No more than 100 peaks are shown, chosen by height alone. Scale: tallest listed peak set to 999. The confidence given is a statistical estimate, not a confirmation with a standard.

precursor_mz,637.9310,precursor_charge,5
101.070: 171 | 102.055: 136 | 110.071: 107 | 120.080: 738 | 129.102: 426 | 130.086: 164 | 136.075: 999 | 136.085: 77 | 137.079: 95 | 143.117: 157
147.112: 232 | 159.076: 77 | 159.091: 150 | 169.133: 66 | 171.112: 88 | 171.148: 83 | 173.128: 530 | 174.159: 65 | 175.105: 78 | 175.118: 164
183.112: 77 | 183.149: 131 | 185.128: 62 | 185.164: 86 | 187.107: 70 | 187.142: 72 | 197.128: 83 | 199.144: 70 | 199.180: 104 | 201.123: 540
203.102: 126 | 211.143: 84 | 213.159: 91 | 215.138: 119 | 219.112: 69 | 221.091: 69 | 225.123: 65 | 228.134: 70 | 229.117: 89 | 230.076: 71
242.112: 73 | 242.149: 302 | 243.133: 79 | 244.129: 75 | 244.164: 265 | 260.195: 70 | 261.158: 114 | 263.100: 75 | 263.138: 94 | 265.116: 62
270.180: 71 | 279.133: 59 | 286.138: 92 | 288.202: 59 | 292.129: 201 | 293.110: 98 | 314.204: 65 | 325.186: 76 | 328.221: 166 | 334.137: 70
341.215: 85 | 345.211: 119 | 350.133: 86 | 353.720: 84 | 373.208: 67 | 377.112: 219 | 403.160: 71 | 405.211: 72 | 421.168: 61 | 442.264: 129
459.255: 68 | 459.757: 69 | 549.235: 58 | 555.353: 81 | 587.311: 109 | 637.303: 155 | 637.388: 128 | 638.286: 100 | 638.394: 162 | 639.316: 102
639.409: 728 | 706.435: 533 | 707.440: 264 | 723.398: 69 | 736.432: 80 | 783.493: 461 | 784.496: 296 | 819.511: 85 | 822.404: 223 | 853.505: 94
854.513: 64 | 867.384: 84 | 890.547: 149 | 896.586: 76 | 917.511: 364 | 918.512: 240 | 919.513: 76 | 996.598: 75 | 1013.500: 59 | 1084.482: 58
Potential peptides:
- TTGIVM(+15.99)DSGDGVSHTVPIYEGYALPHAILR, good
Calculated mass: 3184.5863 Da; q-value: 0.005
Ion assignments: 136.075: imm(Y); 706.435: y6; 707.440: y6 iso1; 292.129: internal GYA; 175.118: y1; 890.547: y8; 102.055: imm(E); 203.102: b2; 345.211: y6-NH3^2; 110.071: imm(H); 137.079: imm(Y) iso1; 350.133: internal YEG; 819.511: y7; 353.720: y6^2; 175.105: a2; 244.129: internal GVS; 242.112: b3-H2O; 405.211: internal GYAL; 270.180: internal GIV; 230.076: internal GDG; 373.208: b4; 421.168: internal EGYA; 288.202: y2

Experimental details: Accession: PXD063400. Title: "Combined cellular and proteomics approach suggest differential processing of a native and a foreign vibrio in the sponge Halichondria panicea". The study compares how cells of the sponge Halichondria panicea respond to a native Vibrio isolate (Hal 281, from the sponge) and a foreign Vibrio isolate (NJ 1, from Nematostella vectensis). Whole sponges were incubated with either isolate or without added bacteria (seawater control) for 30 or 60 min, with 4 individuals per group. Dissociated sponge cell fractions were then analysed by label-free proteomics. Recorded for this sample: organism: Halichondria panicea; material: dissociated sponge cells. The proteins underwent trypsin digestion. Acquired on Q Exactive Plus with HCD.